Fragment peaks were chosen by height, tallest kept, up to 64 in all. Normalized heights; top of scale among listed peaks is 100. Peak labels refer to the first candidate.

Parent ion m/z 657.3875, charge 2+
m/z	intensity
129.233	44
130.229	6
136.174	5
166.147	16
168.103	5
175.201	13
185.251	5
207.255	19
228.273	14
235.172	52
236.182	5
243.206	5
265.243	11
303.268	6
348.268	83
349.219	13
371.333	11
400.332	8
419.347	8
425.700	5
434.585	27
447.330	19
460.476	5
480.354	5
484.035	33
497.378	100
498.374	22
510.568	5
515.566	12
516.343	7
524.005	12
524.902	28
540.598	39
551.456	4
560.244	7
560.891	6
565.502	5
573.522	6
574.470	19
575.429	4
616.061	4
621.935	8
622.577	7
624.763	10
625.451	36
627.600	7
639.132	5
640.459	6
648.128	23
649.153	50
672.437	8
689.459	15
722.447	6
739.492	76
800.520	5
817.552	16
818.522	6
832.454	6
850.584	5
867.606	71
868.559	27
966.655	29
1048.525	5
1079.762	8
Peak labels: none made
Assignment: AYLVKNKPPQR
Match confidence: uncertain, 60%

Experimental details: Sample details: run type: standard. Fragmentation technique: HCD. Material: synthetic peptides.